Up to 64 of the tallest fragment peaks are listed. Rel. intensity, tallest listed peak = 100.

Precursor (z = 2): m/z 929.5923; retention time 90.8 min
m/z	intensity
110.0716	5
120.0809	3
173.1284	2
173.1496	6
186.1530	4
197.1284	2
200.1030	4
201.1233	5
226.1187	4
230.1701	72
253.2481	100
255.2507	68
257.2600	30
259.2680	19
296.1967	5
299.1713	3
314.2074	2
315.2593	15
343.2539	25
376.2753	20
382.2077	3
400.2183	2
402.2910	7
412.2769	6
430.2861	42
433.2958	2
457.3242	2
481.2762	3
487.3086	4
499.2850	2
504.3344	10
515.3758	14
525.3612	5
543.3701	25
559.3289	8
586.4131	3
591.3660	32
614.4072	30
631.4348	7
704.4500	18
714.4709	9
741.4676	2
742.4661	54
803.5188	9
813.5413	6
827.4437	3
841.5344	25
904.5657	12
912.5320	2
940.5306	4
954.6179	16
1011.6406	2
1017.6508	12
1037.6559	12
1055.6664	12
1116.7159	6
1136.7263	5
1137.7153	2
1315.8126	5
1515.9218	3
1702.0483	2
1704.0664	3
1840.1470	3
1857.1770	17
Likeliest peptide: (+229.16)-LSIAQVLTVISQK(+229.16), probability 99%
PTMs: a TMT 6/10/11-plex tag on the N-terminus and a TMT 6/10/11-plex tag on K13
Cleavages seen: 12 of 12
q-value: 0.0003
Precursor neutral mass: 1857.170 Da
Annotated peaks:
| m/z | ion |
|---|---|
| 376.2753 | y1 +K(+229.16) |
| 504.3344 | y2 +Q |
| 591.3660 | y3 +S |
| 704.4500 | y4 +I |
| 803.5188 | y5 +V |
| 904.5657 | y6 +T |
| 1017.6508 | y7 +L |
| 1116.7159 | y8 +V |
| 1315.8126 | y10 +AQ |
| 1515.9218 | y12 +SI |
| 343.2539 | b1 +(+229.16)-L |
| 430.2861 | b2 +S |
| 543.3701 | b3 +I |
| 614.4072 | b4 +A |
| 742.4661 | b5 +Q |
| 841.5344 | b6 +V |
| 954.6179 | b7 +L |
| 1055.6664 | b8 +T |
| 487.3086 | y2-NH3 |
| 412.2769 | b2-H2O |
| 525.3612 | b3-H2O |
| 1037.6559 | b8-H2O |
| 1136.7263 | b9-H2O |
| 1137.7153 | b9-NH3 |
| 315.2593 | a1 |
| 402.2910 | a2 |
| 515.3758 | a3 |
| 586.4131 | a4 |
| 714.4709 | a5 |
| 813.5413 | a6 |
| 173.1284 | internal SI-CO |
| 200.1030 | internal AQ |
| 201.1233 | internal SI |
| 296.1967 | internal VLT-H2O |
| 299.1713 | internal AQV |
| 314.2074 | internal VLT |
| 400.2183 | internal SIAQ |
| 230.1701 | intact tag |

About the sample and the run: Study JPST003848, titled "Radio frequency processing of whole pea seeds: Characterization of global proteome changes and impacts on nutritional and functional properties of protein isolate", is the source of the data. Organism(s): Lathyrus oleraceus subsp. oleraceus. The sample: material: seed protein isolate. Digested with trypsin. Instrument: Q Exactive.